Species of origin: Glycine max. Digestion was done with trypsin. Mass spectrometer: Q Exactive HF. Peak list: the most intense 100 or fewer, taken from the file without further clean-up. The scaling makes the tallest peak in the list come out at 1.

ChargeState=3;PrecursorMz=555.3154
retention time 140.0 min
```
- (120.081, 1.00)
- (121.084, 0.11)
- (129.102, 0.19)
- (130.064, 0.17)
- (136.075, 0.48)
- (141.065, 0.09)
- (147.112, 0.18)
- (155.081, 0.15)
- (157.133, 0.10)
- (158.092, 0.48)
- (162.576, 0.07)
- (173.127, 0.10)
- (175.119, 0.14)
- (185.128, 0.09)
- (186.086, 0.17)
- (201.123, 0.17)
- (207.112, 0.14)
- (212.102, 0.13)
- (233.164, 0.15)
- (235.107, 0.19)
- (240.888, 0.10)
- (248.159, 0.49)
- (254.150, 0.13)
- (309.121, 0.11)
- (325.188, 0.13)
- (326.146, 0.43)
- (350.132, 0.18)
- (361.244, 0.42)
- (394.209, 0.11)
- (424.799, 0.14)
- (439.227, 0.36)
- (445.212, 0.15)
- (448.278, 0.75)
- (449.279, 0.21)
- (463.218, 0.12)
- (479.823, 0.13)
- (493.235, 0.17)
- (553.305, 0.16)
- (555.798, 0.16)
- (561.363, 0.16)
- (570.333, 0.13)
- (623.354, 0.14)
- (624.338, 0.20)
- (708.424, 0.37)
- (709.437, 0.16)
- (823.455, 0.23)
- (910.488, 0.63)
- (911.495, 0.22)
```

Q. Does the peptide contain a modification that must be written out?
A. Modifications to report: none.

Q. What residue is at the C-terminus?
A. Lysine, i.e. K.

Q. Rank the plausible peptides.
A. {"NAGTLLALSDFLSLTK": "secure"}

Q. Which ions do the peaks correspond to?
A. 120.081: immonium F | 121.084: immonium F isotope | 129.102: y1-18 | 147.112: y1 | 157.133: int(LA-28) | 158.092: a2 | 173.127: int(LS-28) | 185.128: int(LA) | 186.086: b2 | 201.123: int(LS) | 248.159: y2 | 326.146: b4-18 | 350.132: int(SDF) | 361.244: y3 | 439.227: b5-18 | 448.278: y4 | 449.279: y4 isotope | 463.218: int(LSDF) | 553.305: b6-17 | 561.363: y5 | 570.333: b6 | 623.354: b7-18 | 624.338: b7-17 | 708.424: y6 | 823.455: y7 | 910.488: y8 | 911.495: y8 isotope

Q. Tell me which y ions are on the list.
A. y1, y2, y3, y4, y5, y6, y7 and y8.